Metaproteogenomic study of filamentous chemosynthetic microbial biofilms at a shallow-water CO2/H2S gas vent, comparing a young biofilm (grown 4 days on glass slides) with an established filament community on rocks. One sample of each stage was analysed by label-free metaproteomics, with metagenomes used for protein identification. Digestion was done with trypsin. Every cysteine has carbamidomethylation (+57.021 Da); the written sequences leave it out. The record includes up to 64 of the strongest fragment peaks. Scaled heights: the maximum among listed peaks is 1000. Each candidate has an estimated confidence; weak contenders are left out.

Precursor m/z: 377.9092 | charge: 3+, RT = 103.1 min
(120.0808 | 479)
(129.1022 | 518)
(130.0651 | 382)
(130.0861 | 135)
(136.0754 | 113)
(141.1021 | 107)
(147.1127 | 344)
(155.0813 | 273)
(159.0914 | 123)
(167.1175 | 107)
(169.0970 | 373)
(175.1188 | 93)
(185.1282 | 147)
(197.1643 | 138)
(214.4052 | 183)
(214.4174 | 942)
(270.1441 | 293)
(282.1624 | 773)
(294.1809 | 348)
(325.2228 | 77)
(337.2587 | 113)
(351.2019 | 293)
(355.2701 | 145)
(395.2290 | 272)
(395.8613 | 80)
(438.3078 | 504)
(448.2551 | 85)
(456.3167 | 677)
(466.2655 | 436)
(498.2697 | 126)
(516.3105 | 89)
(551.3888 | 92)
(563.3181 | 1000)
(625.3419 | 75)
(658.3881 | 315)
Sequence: KLITIPATFK
P(correct): 75%
Next best: KLLTIPATFK 25%
Mass alone cannot separate the I and L versions.
Precursor neutral mass: 1130.706 Da
Assigned peaks, taking the likeliest candidate:
147.11: y1
294.18: y2
395.23: y3
466.27: y4
563.32: y5
282.16: y5++
355.27: b3
456.32: b4
129.10: y1-H2O
130.09: y1-NH3
448.26: y4-H2O
658.39: y6-H2O
337.26: b3-H2O
438.31: b4-H2O
551.39: b5-H2O
141.10: internal-PA-CO
169.10: internal-PA
270.14: internal-PAT
120.08: F immonium